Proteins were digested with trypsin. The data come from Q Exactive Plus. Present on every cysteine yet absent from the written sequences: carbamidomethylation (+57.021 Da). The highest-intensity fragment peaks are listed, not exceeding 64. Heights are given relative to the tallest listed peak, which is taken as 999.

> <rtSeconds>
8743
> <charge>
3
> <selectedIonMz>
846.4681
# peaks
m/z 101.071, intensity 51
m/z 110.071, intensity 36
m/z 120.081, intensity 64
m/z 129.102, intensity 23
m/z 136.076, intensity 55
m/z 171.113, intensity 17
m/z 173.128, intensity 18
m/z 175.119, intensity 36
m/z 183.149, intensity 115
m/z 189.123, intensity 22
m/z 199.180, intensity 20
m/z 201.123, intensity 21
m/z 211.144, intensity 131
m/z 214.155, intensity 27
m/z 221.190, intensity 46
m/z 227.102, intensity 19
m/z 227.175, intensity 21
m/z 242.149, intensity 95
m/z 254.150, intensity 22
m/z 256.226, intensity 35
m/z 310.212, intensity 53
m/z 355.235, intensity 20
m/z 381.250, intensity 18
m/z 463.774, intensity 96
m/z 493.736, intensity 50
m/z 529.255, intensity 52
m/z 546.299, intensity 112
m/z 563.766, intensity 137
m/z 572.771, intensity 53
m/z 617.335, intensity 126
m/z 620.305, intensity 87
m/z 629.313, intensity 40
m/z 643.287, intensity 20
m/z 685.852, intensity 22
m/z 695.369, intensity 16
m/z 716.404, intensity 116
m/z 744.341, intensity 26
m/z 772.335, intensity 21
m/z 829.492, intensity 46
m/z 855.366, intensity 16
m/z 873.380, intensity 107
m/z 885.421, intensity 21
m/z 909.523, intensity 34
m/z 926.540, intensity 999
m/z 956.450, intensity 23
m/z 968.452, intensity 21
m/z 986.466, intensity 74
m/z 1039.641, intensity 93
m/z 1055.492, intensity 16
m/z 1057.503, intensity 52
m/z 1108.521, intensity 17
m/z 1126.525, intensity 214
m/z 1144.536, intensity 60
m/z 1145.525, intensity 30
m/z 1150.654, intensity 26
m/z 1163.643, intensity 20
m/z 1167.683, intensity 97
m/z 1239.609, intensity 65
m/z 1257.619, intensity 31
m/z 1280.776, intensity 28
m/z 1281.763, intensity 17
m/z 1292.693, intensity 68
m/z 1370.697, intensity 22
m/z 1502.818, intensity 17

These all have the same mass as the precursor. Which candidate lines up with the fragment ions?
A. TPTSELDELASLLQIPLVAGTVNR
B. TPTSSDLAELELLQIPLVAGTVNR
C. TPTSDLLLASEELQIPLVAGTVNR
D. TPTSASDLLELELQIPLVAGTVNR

Candidate A. b and y ions matched in the spectrum: 17 for A, 13 for B, 12 for C and 12 for D.

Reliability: 0.98
Peak labels: 175.119 is y1 | 546.299 is y5 | 617.335 is y6 | 716.404 is y7 | 829.492 is y8 | 926.540 is y9 | 463.774 is y9^2+ | 1167.683 is y11 | 1280.776 is y12 | 629.313 is b6 | 744.341 is b7 | 873.380 is b8 | 986.466 is b9 | 1057.503 is b10 | 1144.536 is b11 | 1257.619 is b12 | 1370.697 is b13 | 1150.654 is y11-NH3 | 855.366 is b8-H2O | 968.452 is b9-H2O | 1126.525 is b11-H2O | 1239.609 is b12-H2O | 171.113 is a2 | 173.128 is int SL-CO | 183.149 is int IP-CO | 199.180 is int LL-CO | 201.123 is int SL | 211.144 is int IP | 214.155 is int LQ-CO | 227.175 is int LL | 242.149 is int LQ | 310.212 is int PLV | 355.235 is int LLQ | 381.250 is int PLVA | 101.071 is Q immonium